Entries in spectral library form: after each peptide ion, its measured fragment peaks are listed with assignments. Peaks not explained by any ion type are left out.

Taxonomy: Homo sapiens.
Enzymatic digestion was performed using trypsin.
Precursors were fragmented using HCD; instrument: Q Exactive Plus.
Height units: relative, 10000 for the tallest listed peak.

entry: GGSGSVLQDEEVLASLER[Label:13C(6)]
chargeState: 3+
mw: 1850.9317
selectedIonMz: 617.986
m/z	Relative intensity	Annotation
157.134	585	internal LA-CO
173.129	632	internal SL-CO
181.140	1937	y1+
183.112	347	internal SL-H2O
185.129	649	internal LA
201.124	977	internal SL
215.140	572	internal LE-CO
227.069	282	internal DE-H2O
242.151	433	internal LQ
243.134	434	internal LE
244.095	603	internal QD
245.077	637	internal DE
293.156	519	y2-NH3+
310.181	439	y2+
328.128	362	b5-H2O+
338.714	260	y6-H2O++
346.134	373	b5+
356.108	317	internal DEE-H2O
357.179	350	internal LQD
374.123	596	internal DEE
406.237	278	y3-NH3+
423.269	1099	y3+
427.192	897	b6-H2O+
445.206	446	b6+
456.249	320	internal VLQD
502.180	301	internal QDEE
510.299	5527	y4+
540.281	780	b7-H2O+
558.290	525	b7+
563.327	418	y5-H2O+
581.336	10000	y5+
638.830	626	y11-H2O++
668.343	289	b8-H2O+
676.414	300	y6-H2O+
686.353	549	b8+
694.419	7231	y6+
793.488	1691	y7+
912.407	302	b10-H2O+
922.530	1012	y8+
930.409	565	b10+
1041.453	1246	b11-H2O+
1059.457	1918	b11+
1158.535	667	b12+
1166.606	794	y10+
Posterior probability: 0.99

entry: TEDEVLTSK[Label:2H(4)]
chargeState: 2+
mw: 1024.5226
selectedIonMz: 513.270
m/z	Relative intensity	Annotation
133.128	449	y1-H2O+
134.112	296	y1-NH3+
151.138	698	y1+
203.103	10000	a2+
213.087	433	b2-H2O+
220.160	314	y2-H2O+
231.098	3935	b2+
238.171	1775	y2+
328.114	377	b3-H2O+
339.218	3412	y3+
344.146	2260	internal DEV
346.124	879	b3+
434.290	497	y4-H2O+
452.303	2324	y4+
457.230	553	internal DEVL
475.169	430	b4+
551.372	1514	y5+
662.401	447	y6-H2O+
680.415	1546	y6+
777.432	632	y7-H2O+
795.441	6417	y7+
906.472	463	y8-H2O+
924.483	1023	y8+
Posterior probability: 0.99